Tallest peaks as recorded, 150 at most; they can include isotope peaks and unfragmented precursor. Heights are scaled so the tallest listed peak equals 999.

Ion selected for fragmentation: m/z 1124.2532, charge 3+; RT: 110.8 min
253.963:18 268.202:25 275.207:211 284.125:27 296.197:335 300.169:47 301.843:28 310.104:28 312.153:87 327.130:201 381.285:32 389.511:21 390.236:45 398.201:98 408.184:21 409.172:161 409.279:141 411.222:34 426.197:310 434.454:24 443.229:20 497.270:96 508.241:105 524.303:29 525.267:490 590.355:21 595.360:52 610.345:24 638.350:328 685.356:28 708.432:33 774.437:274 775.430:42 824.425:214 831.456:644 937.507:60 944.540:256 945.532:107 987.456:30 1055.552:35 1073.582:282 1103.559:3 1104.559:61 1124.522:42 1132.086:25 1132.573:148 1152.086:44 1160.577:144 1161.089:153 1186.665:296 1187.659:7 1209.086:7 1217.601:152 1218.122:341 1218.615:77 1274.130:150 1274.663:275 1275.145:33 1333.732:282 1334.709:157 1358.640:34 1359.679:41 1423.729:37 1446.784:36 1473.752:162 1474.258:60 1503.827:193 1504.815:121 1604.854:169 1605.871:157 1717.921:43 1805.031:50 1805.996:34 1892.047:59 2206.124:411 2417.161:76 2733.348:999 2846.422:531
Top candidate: NDPVVLWLNGGPGC[Carbamidomethyl]SSLTGLFLELGPSSIDKK (99%)
Monoisotopic mass: 3369.7279 Da
Precursor error: +2.9 ppm
Explained intensity: 75%
Bond coverage: 21 of 31
Taxon: Sordaria macrospora
Neutral mass: 3369.738 Da
Identified fragments: 2733.348 -> y26; 831.456 -> y8; 2846.422 -> y27; 525.267 -> b5; 2206.124 -> y21; 296.197 -> int PVV; 638.350 -> b6; 426.197 -> b4; 1186.665 -> y11; 1333.732 -> y12; 1073.582 -> y10; 774.437 -> y7; 944.540 -> y9; 824.425 -> b7; 275.207 -> y2; 327.130 -> b3; 1503.827 -> y14; 409.172 -> b4-NH3; 1161.089 -> y23 2+ isotope; 1217.601 -> y24 2+; 1160.577 -> y23 2+; 409.279 -> int PVVL; 508.241 -> b5-NH3; 398.201 -> a4; 497.270 -> a5; 312.153 -> int DPV; 2417.161 -> y24-NH3; 937.507 -> b8; 1892.047 -> y18; 595.360 -> int PVVLW; 1805.031 -> y17; 300.169 -> int LW; 390.236 -> y3; 1152.086 -> y23-NH3 2+; 1423.729 -> y27 2+; 1055.552 -> y10-H2O; 411.222 -> int DPVV; 310.104 -> b3-NH3; 1132.086 -> y22 2+; 408.184 -> b4-H2O; 590.355 -> y5; 1187.659 -> y11 isotope; 1209.086 -> y24-NH3 2+; 1103.559 -> y21 2+

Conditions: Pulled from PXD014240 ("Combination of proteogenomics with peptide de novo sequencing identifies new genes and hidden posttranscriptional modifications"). The origin of the sample is Sordaria macrospora. Sample conditions: strain: R19027 (wild type); genotype: wild type; genome: PRJNA391581; material: mycelium; time: 7 days; medium: BMM liquid medium; method: trypsin digestion, pH 8. The digestion used trypsin.